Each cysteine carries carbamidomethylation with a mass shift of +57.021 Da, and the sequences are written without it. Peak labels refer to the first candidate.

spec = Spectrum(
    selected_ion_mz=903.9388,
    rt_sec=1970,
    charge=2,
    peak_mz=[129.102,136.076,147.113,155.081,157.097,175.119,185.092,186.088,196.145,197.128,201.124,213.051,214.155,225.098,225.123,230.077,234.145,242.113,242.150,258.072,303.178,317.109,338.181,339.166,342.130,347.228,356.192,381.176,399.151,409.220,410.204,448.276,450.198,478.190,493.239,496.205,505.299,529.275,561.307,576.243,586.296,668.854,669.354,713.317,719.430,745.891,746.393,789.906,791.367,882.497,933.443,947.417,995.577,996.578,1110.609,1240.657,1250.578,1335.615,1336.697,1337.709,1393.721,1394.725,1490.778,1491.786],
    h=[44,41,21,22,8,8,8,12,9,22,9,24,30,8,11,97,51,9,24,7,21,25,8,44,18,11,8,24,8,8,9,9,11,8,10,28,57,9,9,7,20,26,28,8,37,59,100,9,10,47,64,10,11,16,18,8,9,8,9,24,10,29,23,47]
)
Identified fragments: 147.113 = y1 +K, 234.145 = y2 +S, 347.228 = y3 +I, 448.276 = y4 +T, 505.299 = y5 +G, 719.430 = y7 +TI, 882.497 = y8 +Y, 995.577 = y9 +I, 1110.609 = y10 +D, 1336.697 = y12 +PE, 668.854 = y12 2+, 1393.721 = y13 +G, 1490.778 = y14 +P, 745.891 = y14 2+, 230.077 = b2 +ND, 317.109 = b3 +S, 129.102 = y1-H2O, 213.051 = b2-NH3, 155.081 = int PG, 157.097 = int SP-CO, 185.092 = int SP, 201.124 = int IS, 242.113 = int SPG, 339.166 = int SPGP, 342.130 = int PED, 381.176 = int PGPE, 399.151 = int GPED, 496.205 = int PGPED, 136.076 = Imm-Y, 669.354 = y12 2+ isotope, 746.393 = y14 2+ isotope
ID: NDSPGPEDIYTIGTISK (99%)
Chemical formula: C78H123N19O30
Precursor mass error: -2.9 ppm
Bonds covered: 13 of 16
From protein: Lon protease (lon, A3DBJ4)
Residues: 62-78
Taxon: Acetivibrio thermocellus

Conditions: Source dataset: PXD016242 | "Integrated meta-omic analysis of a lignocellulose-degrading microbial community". Recorded for this sample: organism: SEM1b microbial consortium (Ruminiclostridium thermocellum, Coprothermobacter proteolyticus, Methanothermobacter thermautotrophicus and others); material: cells from culture; medium: spruce cellulose medium; time: 13 h. Peptides were generated by digestion with trypsin. For these measurements the instrument was Q Exactive and fragmentation was done by HCD.